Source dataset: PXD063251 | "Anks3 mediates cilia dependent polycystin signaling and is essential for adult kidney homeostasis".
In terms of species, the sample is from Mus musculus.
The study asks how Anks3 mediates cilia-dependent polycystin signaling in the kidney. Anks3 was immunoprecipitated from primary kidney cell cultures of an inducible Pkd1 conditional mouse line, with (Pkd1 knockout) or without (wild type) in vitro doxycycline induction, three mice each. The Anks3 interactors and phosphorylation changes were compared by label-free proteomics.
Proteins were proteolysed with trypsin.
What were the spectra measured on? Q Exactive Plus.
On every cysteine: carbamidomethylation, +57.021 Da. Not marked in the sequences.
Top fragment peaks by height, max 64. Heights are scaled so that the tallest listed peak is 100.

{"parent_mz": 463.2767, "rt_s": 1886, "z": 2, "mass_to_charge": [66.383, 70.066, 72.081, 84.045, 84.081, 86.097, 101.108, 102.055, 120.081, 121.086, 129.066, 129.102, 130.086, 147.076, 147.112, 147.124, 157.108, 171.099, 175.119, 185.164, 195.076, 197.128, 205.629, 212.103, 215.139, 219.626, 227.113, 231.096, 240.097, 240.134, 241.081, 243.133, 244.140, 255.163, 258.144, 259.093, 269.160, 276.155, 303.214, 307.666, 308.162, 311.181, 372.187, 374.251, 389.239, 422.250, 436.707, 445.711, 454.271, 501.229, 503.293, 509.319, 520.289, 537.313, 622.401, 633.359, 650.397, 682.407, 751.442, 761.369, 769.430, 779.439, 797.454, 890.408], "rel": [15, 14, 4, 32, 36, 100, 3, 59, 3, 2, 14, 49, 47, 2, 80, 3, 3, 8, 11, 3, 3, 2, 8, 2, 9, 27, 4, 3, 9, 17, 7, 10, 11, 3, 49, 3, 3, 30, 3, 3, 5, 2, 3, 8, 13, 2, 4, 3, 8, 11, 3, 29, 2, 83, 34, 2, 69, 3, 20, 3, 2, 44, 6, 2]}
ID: RSPPVLEK
How sure: 99%
Modified residues: none | Elemental formula: C41H72N12O12 | Mass error: -0.5 ppm | Share of listed intensity explained: 83% | Bond coverage: 5 of 7 | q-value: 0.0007 | Protein: Ladinin-1 (Lad1, P57016) | Location: 258-265
Peak annotations:
- y1 +K, 147.112
- y2 +E, 276.155
- y3 +L, 389.239
- y6 +PPV, 682.407
- b2 +RS, 244.140
- b4^2+ +PP, 219.626
- b5 +V, 537.313
- b5^2+, 269.160
- b6 +L, 650.397
- b7 +E, 779.439
- y1-H2O, 129.102
- y1-NH3, 130.086
- y2-H2O, 258.144
- b2-NH3, 227.113
- b5-NH3, 520.289
- a5, 509.319
- a6, 622.401
- a7, 751.442
- precursor-H2O^2+, 454.271
- internal PV, 197.128
- internal LE-CO, 215.139
- internal LE, 243.133
- P immonium, 70.066
- V immonium, 72.081
- E-H2O immonium, 84.045
- K-NH3 immonium, 84.081
- L/I immonium, 86.097
- K immonium, 101.108
- E immonium, 102.055